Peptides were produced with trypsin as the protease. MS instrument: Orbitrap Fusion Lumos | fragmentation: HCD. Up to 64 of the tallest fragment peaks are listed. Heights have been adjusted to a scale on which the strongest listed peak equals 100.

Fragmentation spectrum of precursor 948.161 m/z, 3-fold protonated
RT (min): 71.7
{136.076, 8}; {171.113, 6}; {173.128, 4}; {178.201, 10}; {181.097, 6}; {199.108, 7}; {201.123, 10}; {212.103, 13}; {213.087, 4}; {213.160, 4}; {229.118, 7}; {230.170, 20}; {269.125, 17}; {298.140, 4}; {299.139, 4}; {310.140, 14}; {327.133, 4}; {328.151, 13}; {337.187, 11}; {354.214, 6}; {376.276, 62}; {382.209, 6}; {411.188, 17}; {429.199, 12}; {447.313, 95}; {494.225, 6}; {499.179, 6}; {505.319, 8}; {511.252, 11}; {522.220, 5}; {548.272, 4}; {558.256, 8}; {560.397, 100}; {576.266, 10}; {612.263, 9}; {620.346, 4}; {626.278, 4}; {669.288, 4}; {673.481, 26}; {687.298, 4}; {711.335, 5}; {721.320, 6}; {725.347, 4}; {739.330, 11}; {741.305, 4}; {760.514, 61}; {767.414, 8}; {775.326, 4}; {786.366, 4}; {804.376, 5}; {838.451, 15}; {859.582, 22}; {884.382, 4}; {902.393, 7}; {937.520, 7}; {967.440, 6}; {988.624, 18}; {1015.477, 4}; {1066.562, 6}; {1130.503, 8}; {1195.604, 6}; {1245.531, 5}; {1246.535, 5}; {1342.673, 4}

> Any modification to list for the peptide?
Yes, a TMT 6/10/11-plex tag on K23.

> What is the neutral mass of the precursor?
2841.461 Da [(m/z − 1.00728) × 3].

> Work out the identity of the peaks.
Y immonium (136.08), internal GL (171.11), internal PT-H2O (181.10), internal PT (199.11), a2 (201.12), internal PN (212.10), internal DP (213.09), b2 (229.12), whole tag (230.17), internal PNG (269.13), internal YY-CO (299.14), internal EPT-H2O (310.14), internal YY (327.13), internal EPT (328.15), y1 (376.28), internal PNGL (382.21), internal PTET (429.20), y2 (447.31), internal PNGLE (511.25), y3 (560.40), internal PTETF (576.27), y4 (673.48), internal PTETFY (739.33), y5 (760.51), b7-H2O (786.37), b7 (804.38), y6 (859.58), b8 (967.44), y7 (988.62), b9 (1130.50)

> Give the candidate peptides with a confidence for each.
VEPTETFYYIDDPNGLEVSIIAK[+229.1629]
Probability: 99%

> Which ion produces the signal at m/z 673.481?
At m/z 673.481 the ion is y4, which denotes the last 4 residues (IIAK), charge 1+.

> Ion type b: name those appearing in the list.
b2, b7, b8 and b9.

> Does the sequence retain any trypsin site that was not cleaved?
No missed cleavages.

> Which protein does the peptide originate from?
Complement C3 (C3, P01027), residues 237 to 259.